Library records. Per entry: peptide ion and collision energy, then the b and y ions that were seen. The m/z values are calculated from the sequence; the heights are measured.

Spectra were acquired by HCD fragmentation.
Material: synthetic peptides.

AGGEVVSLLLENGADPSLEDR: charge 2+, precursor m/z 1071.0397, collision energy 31
175.1190	94	y1
186.0873	13	b3
290.1459	59	y2
315.1299	119	b4
414.1983	155	b5
419.1885	51	y3
513.2667	63	b6
532.2725	26	y4
600.2988	36	b7
619.3046	7	y5
713.3828	60	b8
716.3574	999	y6
826.4669	62	b9
831.3843	72	y7
902.4214	32	y8
939.5510	16	b10
959.4429	115	y9
1073.4858	187	y10
1202.5284	246	y11
1239.6580	7	b13
1315.6124	278	y12
1428.6965	211	y13
1541.7805	73	y14
1628.8126	158	y15
1727.8810	56	y16

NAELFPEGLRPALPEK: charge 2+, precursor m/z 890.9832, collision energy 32
147.1128	102	y1
186.0873	768	b2
276.1554	45	y2
315.1299	903	b3
373.2082	370	y3
428.2140	328	b4
486.2922	27	y4
490.7980	10	y9++
555.3193	4	y10++
575.2824	36	b5
603.8457	183	y11++
654.3821	62	y6
677.3799	89	y12++
733.9219	24	y13++
798.4432	20	y14++
810.4832	40	y7
833.9618	9	y15++
858.3992	3	b8
923.5673	16	y8
980.5887	134	y9
1109.6313	53	y10
1127.5844	23	b10
1206.6841	999	y11
1295.6743	17	b12
1353.7526	257	y12
1408.7583	75	b13
1466.8365	92	y13
1595.8792	26	y14
1634.8536	9	b15

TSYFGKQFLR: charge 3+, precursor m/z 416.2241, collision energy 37
175.1190	902	y1
189.0870	241	b2
218.1394	7	y3++
288.2030	280	y2
346.2161	152	y5++
374.7269	270	y6++
435.2714	556	y3
448.2610	251	y7++
529.7927	29	y8++
563.3300	840	y4
573.3087	30	y9++
691.4250	186	y5
748.4464	999	y6
895.5148	435	y7
1058.5781	5	y8